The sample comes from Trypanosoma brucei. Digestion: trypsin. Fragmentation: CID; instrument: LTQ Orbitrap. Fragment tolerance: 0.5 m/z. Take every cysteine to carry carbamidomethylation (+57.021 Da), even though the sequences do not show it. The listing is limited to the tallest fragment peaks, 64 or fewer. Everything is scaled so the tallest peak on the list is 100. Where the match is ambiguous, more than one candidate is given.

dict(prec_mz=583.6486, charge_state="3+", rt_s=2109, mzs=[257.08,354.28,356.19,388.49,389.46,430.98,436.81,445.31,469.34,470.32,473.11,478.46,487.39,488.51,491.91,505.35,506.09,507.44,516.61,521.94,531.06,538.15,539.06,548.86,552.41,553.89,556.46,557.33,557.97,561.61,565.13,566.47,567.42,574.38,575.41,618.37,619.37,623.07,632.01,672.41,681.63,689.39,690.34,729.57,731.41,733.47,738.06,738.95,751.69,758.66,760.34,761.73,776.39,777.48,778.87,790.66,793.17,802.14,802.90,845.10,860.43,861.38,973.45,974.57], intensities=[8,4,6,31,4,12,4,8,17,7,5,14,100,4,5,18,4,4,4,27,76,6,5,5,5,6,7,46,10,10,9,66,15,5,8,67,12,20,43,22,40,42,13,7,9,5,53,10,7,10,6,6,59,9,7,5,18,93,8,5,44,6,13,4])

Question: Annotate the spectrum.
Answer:
  388.49 y3 or y7++
  430.98 b7++
  445.31 y8++
  469.34 y4-H2O
  478.46 b8-H2O++
  487.39 y4 or b8++
  505.35 b4
  521.94 b9-H2O++
  531.06 b9++
  557.33 b10-H2O++
  566.47 b10++
  618.37 y5
  619.37 y5 isotope
  623.07 y11++ or b11-H2O++
  632.01 b11++
  672.41 y6-NH3 or b12-H2O++
  681.63 b12++
  689.39 y6
  690.34 y6 isotope
  731.41 b6
  738.06 b13++
  776.39 y7
  777.48 y7 isotope
  793.17 b14-H2O++
  802.14 b14++
  860.43 b7
  861.38 b7 isotope
  973.45 b8
  974.57 b8 isotope

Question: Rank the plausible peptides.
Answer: KQFTPEEISAMVLQK - 99%

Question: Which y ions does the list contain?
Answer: y5, y6, y7 and y8.

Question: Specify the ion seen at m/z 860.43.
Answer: m/z 860.43 = b7; the first 7 residues (KQFTPEE), charge 1+.

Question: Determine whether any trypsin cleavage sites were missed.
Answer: The number of missed sites is 1: after K1.